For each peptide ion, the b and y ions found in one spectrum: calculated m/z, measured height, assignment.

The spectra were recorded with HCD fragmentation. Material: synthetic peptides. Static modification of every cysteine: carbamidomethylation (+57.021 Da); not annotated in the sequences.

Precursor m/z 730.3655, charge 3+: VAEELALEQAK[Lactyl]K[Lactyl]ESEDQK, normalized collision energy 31
Masse 138.0893 Int. 1 = y2++ | Masse 147.1128 Int. 48 = y1 | Masse 171.1128 Int. 69 = b2 | Masse 260.1241 Int. 9 = y4++ | Masse 275.1714 Int. 24 = y2 | Masse 300.1554 Int. 27 = b3 | Masse 390.1983 Int. 24 = y3 | Masse 429.1980 Int. 16 = b4 | Masse 519.2409 Int. 11 = y4 | Masse 542.2820 Int. 26 = b5 |
Masse 568.2775 Int. 44 = y8++ | Masse 603.7961 Int. 1 = y9++ | Masse 606.2729 Int. 59 = y5 | Masse 613.3192 Int. 46 = b6 | Masse 726.4033 Int. 24 = b7 | Masse 732.3466 Int. 5 = y11++ | Masse 735.3156 Int. 82 = y6 | Masse 824.4072 Int. 11 = y13++ | Masse 855.4458 Int. 16 = b8 | Masse 900.4491 Int. 2 = b15++ |
Masse 935.4316 Int. 100 = y7 | Masse 1135.5477 Int. 44 = y8 | Masse 1206.5848 Int. 33 = y9 | Masse 1254.6576 Int. 1 = b11 | Masse 1334.6434 Int. 15 = y10 | Masse 1463.6860 Int. 4 = y11 | Masse 1576.7700 Int. 8 = y12 | Masse 1647.8071 Int. 1 = y13

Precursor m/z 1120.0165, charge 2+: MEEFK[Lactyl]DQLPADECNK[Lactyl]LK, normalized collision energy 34
Masse 147.1128 Int. 25 = y1 | Masse 260.1969 Int. 23 = y2 | Masse 261.0904 Int. 100 = b2 | Masse 390.1329 Int. 93 = b3 | Masse 460.3130 Int. 25 = y3 | Masse 537.2014 Int. 22 = b4 | Masse 574.3559 Int. 36 = y4 | Masse 852.3444 Int. 27 = b6

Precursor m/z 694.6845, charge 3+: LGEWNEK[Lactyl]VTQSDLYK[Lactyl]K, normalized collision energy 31
Masse 147.1128 Int. 96 = y1 | Masse 171.1128 Int. 69 = b2 | Masse 300.1554 Int. 62 = b3 | Masse 347.2289 Int. 100 = y2 | Masse 413.2213 Int. 28 = y6++ | Masse 465.2218 Int. 15 = b7++ | Masse 486.2347 Int. 20 = b4 | Masse 510.2922 Int. 47 = y3 | Masse 514.7560 Int. 41 = b8++ | Masse 527.7744 Int. 22 = y8++ |
Masse 600.2776 Int. 15 = b5 | Masse 623.3763 Int. 64 = y4 | Masse 677.3666 Int. 47 = y10++ | Masse 729.3203 Int. 35 = b6 | Masse 730.3386 Int. 24 = b12++ | Masse 738.4033 Int. 64 = y5 | Masse 825.4352 Int. 100 = y6 | Masse 929.4363 Int. 35 = b7 | Masse 953.4938 Int. 28 = y7 | Masse 984.9811 Int. 10 = y15++ |
Masse 1028.5048 Int. 24 = b8 | Masse 1054.5415 Int. 66 = y8 | Masse 1153.6100 Int. 25 = y9

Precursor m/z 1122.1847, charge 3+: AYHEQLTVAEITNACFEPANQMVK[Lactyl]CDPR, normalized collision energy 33
Masse 175.1190 Int. 10 = y1 | Masse 272.1717 Int. 100 = y2 | Masse 372.1666 Int. 5 = b3 | Masse 387.1987 Int. 1 = y3 | Masse 501.2092 Int. 4 = b4 | Masse 507.2562 Int. 2 = b9++ | Masse 571.7775 Int. 2 = b10++ | Masse 629.2678 Int. 8 = b5 | Masse 678.8433 Int. 1 = b12++ | Masse 742.3519 Int. 9 = b6 |
Masse 771.3834 Int. 3 = b14++ | Masse 843.3995 Int. 7 = b7 | Masse 942.4680 Int. 7 = b8 | Masse 1013.5051 Int. 8 = b9 | Masse 1142.5476 Int. 13 = b10 | Masse 1176.5245 Int. 1 = y19++ | Masse 1255.6317 Int. 4 = b11 | Masse 1356.6794 Int. 1 = b12 | Masse 1470.7223 Int. 1 = b13 | Masse 1541.7594 Int. 1 = b14

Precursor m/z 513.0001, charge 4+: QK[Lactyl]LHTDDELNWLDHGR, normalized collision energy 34
Masse 175.1190 Int. 24 = y1 | Masse 185.1033 Int. 11 = y3++ | Masse 232.1404 Int. 18 = y2 | Masse 242.6168 Int. 9 = y4++ | Masse 290.1661 Int. 2 = b4++ | Masse 299.1588 Int. 8 = y5++ | Masse 329.1819 Int. 4 = b2 | Masse 369.1993 Int. 100 = y3 | Masse 392.1985 Int. 11 = y6++ | Masse 442.2660 Int. 2 = b3 |
Masse 449.2199 Int. 11 = y7++ | Masse 455.7169 Int. 2 = b7++ | Masse 484.2263 Int. 89 = y4 | Masse 505.7620 Int. 5 = y8++ | Masse 520.2382 Int. 9 = b8++ | Masse 536.5781 Int. 1 = y13+++ | Masse 570.2833 Int. 2 = y9++ | Masse 574.2728 Int. 1 = y14+++ | Masse 576.7802 Int. 2 = b9++ | Masse 579.3250 Int. 17 = b4 |
Masse 597.3104 Int. 58 = y5 | Masse 627.7968 Int. 4 = y10++ | Masse 633.8017 Int. 2 = b10++ | Masse 680.3726 Int. 1 = b5 | Masse 685.3102 Int. 4 = y11++ | Masse 735.8340 Int. 4 = y12++ | Masse 783.3834 Int. 25 = b12++ | Masse 783.3896 Int. 25 = y6 | Masse 795.3995 Int. 2 = b6 | Masse 804.3635 Int. 1 = y13++ |
Masse 897.4326 Int. 12 = y7 | Masse 1010.5167 Int. 2 = y8 | Masse 1039.4691 Int. 6 = b8 | Masse 1139.5592 Int. 2 = y9 | Masse 1152.5531 Int. 4 = b9 | Masse 1266.5961 Int. 3 = b10

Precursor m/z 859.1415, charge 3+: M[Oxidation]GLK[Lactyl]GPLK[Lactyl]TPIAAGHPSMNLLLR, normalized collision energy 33
Masse 175.1190 Int. 33 = y1 | Masse 205.0641 Int. 35 = b2 | Masse 288.2030 Int. 4 = y2 | Masse 318.1482 Int. 64 = b3 | Masse 493.2730 Int. 3 = b8++ | Masse 518.2643 Int. 15 = b4 | Masse 575.2858 Int. 5 = b5 | Masse 628.4141 Int. 4 = y5 | Masse 640.3506 Int. 18 = y12++ | Masse 745.4190 Int. 21 = y14++ |
Masse 785.4226 Int. 4 = b7 | Masse 795.9429 Int. 18 = y15++ | Masse 846.4866 Int. 3 = y7 | Masse 896.0009 Int. 17 = y16++ | Masse 943.5394 Int. 100 = y8 | Masse 1001.0693 Int. 20 = y18++ | Masse 1029.5801 Int. 33 = y19++ | Masse 1080.5983 Int. 13 = y9 | Masse 1086.5863 Int. 6 = b9 | Masse 1129.6381 Int. 7 = y20++ |
Masse 1137.6198 Int. 33 = y10 | Masse 1208.6569 Int. 27 = y11 | Masse 1279.6940 Int. 97 = y12 | Masse 1392.7781 Int. 8 = y13 | Masse 1489.8308 Int. 75 = y14 | Masse 1590.8784 Int. 24 = y15

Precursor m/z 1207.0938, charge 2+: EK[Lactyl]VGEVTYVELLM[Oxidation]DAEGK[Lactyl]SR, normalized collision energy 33
Masse 175.1190 Int. 15 = y1 | Masse 262.1510 Int. 20 = y2 | Masse 330.1660 Int. 100 = b2 | Masse 429.2344 Int. 37 = b3 | Masse 462.2671 Int. 5 = y3 | Masse 486.2558 Int. 22 = b4 | Masse 519.2885 Int. 55 = y4 | Masse 615.2985 Int. 25 = b5 | Masse 648.3311 Int. 20 = y5 | Masse 714.3668 Int. 10 = b6 |
Masse 719.3682 Int. 75 = y6 | Masse 815.4146 Int. 7 = b7 | Masse 834.3952 Int. 35 = y7 | Masse 978.4778 Int. 5 = b8 | Masse 981.4306 Int. 37 = y8 | Masse 1077.5463 Int. 4 = b9 | Masse 1094.5146 Int. 31 = y9 | Masse 1206.5889 Int. 5 = b10 | Masse 1207.5988 Int. 43 = y10 | Masse 1336.6414 Int. 54 = y11 |
Masse 1435.7097 Int. 38 = y12 | Masse 1598.7731 Int. 22 = y13 | Masse 1699.8207 Int. 35 = y14 | Masse 1798.8892 Int. 7 = y15 | Masse 1984.9532 Int. 9 = y17